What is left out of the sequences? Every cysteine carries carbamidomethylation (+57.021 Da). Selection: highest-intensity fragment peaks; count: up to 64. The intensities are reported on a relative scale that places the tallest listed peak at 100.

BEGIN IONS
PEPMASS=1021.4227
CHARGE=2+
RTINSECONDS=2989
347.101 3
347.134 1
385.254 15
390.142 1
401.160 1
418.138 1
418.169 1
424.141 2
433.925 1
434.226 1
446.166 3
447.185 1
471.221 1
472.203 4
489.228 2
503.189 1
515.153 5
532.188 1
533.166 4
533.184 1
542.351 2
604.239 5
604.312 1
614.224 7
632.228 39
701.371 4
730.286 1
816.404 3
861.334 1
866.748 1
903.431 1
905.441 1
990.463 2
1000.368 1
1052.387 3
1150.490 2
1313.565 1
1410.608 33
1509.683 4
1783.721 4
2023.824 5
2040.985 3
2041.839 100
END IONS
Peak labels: 385.254 = y3; 701.371 = y6; 816.404 = y7; 903.431 = y8; 990.463 = y9; 1150.490 = y10; 1313.565 = y11; 1410.608 = y12; 1509.683 = y13; 418.138 = b4; 533.166 = b5; 632.228 = b6; 1052.387 = b9; 515.153 = b5-H2O; 614.224 = b6-H2O; 390.142 = a4; 604.239 = a6; 2041.839 = precursor; 347.101 = internal ACD; 446.166 = internal ACDV
Call: GEACDVPYCSSDCGVPLR
P(correct): 0.98
Other possibilities: -
Modifications: only the fixed ones
Calculated mass: 2040.8339 Da
Mass error: -1.5 ppm
Matched intensity: 85%
Cleavages seen: 10 of 17
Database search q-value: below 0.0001
Observed mass: 2040.831 Da
Order not shown by the fragments: G1-C4, C13-V15, P16-R18

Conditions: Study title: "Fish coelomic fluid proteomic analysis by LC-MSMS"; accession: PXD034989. Cleaved with trypsin. Acquisition was done on timsTOF Pro.